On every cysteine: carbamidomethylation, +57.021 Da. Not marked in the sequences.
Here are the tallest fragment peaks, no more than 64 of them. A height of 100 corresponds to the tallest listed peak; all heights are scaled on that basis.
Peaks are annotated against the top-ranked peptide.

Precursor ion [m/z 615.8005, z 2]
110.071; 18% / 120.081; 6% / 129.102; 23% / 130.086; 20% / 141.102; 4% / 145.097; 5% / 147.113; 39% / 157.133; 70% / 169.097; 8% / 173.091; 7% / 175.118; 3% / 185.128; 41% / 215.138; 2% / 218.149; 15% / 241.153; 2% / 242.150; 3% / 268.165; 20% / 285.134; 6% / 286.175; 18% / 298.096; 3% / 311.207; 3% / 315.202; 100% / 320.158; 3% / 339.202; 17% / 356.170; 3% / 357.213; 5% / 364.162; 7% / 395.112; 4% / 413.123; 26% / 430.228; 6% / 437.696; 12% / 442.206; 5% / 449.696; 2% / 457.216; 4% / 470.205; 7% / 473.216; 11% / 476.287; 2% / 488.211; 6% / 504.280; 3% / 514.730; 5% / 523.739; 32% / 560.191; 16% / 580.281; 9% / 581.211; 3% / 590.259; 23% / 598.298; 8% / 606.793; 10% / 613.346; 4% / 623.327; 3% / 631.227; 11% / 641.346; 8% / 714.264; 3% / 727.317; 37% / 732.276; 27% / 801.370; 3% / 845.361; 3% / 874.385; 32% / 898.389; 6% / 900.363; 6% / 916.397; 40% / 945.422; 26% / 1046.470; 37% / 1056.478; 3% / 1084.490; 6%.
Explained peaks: 147.11: y1, 218.15: y2, 315.20: y3, 430.23: y4, 590.26: y5, 727.32: y6, 364.16: y6++, 874.39: y7, 437.70: y7++, 945.42: y8, 473.22: y8++, 1046.47: y9, 523.74: y9++, 580.28: y10++, 185.13: b2, 286.18: b3, 357.21: b4, 504.28: b5, 641.35: b6, 801.37: b7, 916.40: b8, 1084.49: b10, 129.10: y1-H2O, 130.09: y1-NH3, 514.73: y9-H2O++, 268.17: b3-H2O, 339.20: b4-H2O, 623.33: b6-H2O, 898.39: b8-H2O, 449.70: b8-H2O++, 157.13: a2, 476.29: a5, 613.35: a6, 606.79: p-H2O++, 141.10: int PA-CO, 145.10: int TA-CO, 169.10: int PA, 173.09: int TA, 215.14: int LT, 285.13: int FH, 298.10: int HC, 320.16: int TAF, 356.17: int AFH, 413.12: int HCD, 457.22: int TAFH, 560.19: int FHCD, 110.07: immonium H, 120.08: immonium F
Top candidate: ALTAFHCDPAK [high]
Mods: only the fixed ones
Chemical formula: C54H83N15O16S
Precursor error: +0.1 ppm
Share of listed intensity explained: 89%
Backbone bonds with an ion: 10 of 10
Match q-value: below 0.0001
Source protein: Serine hydroxymethyltransferase (AXG93_313s1130, A0A176VGA1)
Taxon: Marchantia polymorpha
Precursor neutral mass: 1229.586 Da
Order not shown by the fragments: none

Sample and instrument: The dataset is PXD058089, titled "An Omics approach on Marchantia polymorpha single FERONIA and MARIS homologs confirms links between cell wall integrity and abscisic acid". Species: Marchantia polymorpha. Digest: trypsin. Instrument: Q Exactive Plus (fragmentation by HCD).